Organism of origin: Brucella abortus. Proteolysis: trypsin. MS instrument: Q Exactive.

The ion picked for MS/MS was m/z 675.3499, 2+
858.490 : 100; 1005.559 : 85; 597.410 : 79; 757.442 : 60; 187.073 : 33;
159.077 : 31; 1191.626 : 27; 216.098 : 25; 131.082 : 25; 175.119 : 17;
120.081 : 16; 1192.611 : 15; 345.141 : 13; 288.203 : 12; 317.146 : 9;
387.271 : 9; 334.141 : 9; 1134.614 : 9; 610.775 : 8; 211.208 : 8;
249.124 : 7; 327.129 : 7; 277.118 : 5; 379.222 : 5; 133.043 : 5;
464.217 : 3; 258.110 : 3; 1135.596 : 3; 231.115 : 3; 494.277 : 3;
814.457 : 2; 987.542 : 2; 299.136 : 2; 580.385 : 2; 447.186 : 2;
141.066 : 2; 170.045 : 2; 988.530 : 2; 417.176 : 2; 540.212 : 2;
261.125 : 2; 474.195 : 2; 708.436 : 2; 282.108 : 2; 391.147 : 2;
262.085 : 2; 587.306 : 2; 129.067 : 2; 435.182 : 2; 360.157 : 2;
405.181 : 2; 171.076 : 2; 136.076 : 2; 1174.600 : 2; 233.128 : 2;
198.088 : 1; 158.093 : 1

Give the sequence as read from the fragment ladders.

Converting the precursor at m/z 675.3499 (2+) to neutral mass gives 1348.685 Da.

From a start of water plus a proton (19.018), the y ions read from the C-terminal end:
y1 175.119: +156.101 = R
y2 288.203: +113.084 = L/I
y3 387.271: +99.068 = V
y5 597.410: +210.139 = a gap that fits L/I + P (order open)
y6 757.442: +160.032 = C(+57.02)
y7 858.490: +101.048 = T
y8 1005.559: +147.069 = F
y(n) 1191.626: +186.067 = a gap that fits W, or A + D, or E + G (order open)
Remaining mass between the last y ion and MH+: 158.07 = a gap that fits A + S, or G + T (order open)

From the N-terminus, the b series, with one proton (1.007) as its origin:
b2 159.077: +158.070 = a gap that fits A + S, or G + T (order open)
b3 216.098: +57.021 = G
b4 345.141: +129.043 = E

From these steps alone: {158.070}GEFTC(+57.02){210.139}VLR. Leu and Ile weigh the same, so both are written L.

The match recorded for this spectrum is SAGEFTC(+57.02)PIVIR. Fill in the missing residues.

SA accounts for the 158.070 gap (calc. 158.069).
PI accounts for the 210.139 gap (calc. 210.137).
The whole peptide comes to 1348.681 Da, against 1348.685 measured.

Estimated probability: 0.99
Peak annotations: 175.119 y1+ +R, 288.203 y2+ +I, 387.271 y3+ +V, 597.410 y5+ +PI, 757.442 y6+ +C(+57.02), 379.222 y6++, 858.490 y7+ +T, 1005.559 y8+ +F, 1191.626 y10+ +GE, 159.077 b2+ +SA, 216.098 b3+ +G, 345.141 b4+ +E, 158.093 y1-NH3+, 580.385 y5-NH3+, 987.542 y8-H2O+, 988.530 y8-NH3+, 494.277 y8-H2O++, 1174.600 y10-NH3+, 587.306 y10-H2O++, 141.066 b2-H2O+, 198.088 b3-H2O+, 327.129 b4-H2O+, 474.195 b5-H2O+, 131.082 a2+, 317.146 a4+, 129.067 internal-AG, 187.073 internal-GE, 231.115 internal-FT-H2O, 249.124 internal-FT, 258.110 internal-AGE, 262.085 internal-TC(+57.02), 277.118 internal-EF, 334.141 internal-GEF, 405.181 internal-AGEF, 120.081 imm. F, 133.043 imm. C(cam)